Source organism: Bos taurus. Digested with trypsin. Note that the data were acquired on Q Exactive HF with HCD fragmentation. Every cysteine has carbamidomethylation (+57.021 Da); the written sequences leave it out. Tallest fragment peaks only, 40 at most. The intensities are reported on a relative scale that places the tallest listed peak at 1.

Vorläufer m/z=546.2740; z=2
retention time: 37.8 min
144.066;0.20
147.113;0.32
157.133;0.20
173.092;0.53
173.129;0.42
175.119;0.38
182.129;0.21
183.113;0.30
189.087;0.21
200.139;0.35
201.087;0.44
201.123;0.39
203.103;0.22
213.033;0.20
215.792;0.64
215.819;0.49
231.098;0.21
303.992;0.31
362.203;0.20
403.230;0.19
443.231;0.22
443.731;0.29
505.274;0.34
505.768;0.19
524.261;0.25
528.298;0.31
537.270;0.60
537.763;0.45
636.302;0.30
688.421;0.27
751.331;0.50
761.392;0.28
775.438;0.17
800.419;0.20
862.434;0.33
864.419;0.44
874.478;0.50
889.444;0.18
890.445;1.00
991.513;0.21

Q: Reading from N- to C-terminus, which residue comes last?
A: That is lysine (K).

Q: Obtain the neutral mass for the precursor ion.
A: By the relation M = (m/z − 1.00728) × 2, M is 1090.533 Da.

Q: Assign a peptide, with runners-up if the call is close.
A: QVLDNLM[+15.9949]DK
P(correct): 0.99

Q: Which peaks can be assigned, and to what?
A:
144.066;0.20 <unassigned>
147.113;0.32 <y1>
157.133;0.20 <unassigned>
173.092;0.53 <unassigned>
173.129;0.42 <unassigned>
175.119;0.38 <unassigned>
182.129;0.21 <unassigned>
183.113;0.30 <unassigned>
189.087;0.21 <unassigned>
200.139;0.35 <a2>
201.087;0.44 <unassigned>
201.123;0.39 <unassigned>
203.103;0.22 <unassigned>
213.033;0.20 <unassigned>
215.792;0.64 <unassigned>
215.819;0.49 <unassigned>
231.098;0.21 <unassigned>
303.992;0.31 <unassigned>
362.203;0.20 <unassigned>
403.230;0.19 <unassigned>
443.231;0.22 <unassigned>
443.731;0.29 <unassigned>
505.274;0.34 <unassigned>
505.768;0.19 <unassigned>
524.261;0.25 <unassigned>
528.298;0.31 <unassigned>
537.270;0.60 <parent-H2O^2>
537.763;0.45 <parent-NH3^2>
636.302;0.30 <y5>
688.421;0.27 <unassigned>
751.331;0.50 <y6>
761.392;0.28 <unassigned>
775.438;0.17 <unassigned>
800.419;0.20 <y7-CH4SO>
862.434;0.33 <unassigned>
864.419;0.44 <y7>
874.478;0.50 <unassigned>
889.444;0.18 <unassigned>
890.445;1.00 <unassigned>
991.513;0.21 <unassigned>

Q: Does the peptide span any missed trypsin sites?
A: Missed cleavages: none.

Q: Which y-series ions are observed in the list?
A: y1, y5, y6 and y7.

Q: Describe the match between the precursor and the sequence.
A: Calc. m/z 546.2737, error +0.5 ppm.